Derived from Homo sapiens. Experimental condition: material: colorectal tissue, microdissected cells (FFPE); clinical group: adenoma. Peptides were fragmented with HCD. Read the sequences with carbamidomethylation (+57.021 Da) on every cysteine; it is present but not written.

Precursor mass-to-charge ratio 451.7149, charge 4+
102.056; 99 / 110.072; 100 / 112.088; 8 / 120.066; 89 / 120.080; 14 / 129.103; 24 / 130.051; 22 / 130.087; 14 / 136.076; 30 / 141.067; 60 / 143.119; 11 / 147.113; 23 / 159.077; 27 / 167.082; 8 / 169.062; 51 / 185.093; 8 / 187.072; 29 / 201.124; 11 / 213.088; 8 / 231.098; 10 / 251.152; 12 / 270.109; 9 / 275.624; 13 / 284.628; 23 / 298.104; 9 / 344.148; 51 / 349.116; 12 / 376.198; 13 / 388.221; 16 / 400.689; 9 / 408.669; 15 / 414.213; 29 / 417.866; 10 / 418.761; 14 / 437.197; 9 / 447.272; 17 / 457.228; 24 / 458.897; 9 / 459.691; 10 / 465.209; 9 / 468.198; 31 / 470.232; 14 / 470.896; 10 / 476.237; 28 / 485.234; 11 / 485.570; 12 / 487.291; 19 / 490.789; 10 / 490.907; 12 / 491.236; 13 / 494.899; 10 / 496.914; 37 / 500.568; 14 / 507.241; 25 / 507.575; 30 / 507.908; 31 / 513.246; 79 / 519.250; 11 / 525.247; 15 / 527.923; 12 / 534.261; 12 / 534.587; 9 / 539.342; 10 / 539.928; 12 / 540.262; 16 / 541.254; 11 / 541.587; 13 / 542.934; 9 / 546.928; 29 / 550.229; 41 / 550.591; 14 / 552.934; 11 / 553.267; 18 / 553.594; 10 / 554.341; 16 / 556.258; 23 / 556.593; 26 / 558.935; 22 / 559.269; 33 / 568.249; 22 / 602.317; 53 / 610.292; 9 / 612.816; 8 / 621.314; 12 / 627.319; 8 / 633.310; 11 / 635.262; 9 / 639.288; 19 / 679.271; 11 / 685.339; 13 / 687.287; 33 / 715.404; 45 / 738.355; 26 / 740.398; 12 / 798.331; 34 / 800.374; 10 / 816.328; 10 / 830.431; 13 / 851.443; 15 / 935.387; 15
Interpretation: EGENRAVIHYRDDET - 0.99
Modified residues: none
Calculated monoisotopic mass: 1802.8184 Da
Cleavages seen: 9 of 14
From protein: Actin-related protein 2/3 complex subunit 2 (ARPC2, O15144)
Protein's organism: Homo sapiens
Neutral mass: 1802.830 Da
Residues the ladder does not order: R5-I8, R11-D13
Peak identities: 102.056 = a1, 110.072 = imm(H), 112.088 = imm(R-NH3), 120.066 = y1, 136.076 = imm(Y), 159.077 = a2, 169.062 = b2-H2O, 187.072 = b2, 231.098 = y2-H2O, 284.628 = b5-H2O^2, 298.104 = b3-H2O, 414.213 = internal-IHY, 458.897 = y11^3, 459.691 = y7-NH3^2, 468.198 = y7^2, 496.914 = y12^3, 519.250 = b13^3, 539.928 = y13^3, 540.262 = y13^3 M+1, 550.229 = internal-YRDD, 558.935 = y14^3, 559.269 = y14^3 M+1, 568.249 = b5-H2O, 635.262 = y5, 639.288 = b6-H2O, 738.355 = b7-H2O, 798.331 = y6, 800.374 = y13-H2O^2, 851.443 = b8-H2O, 935.387 = y7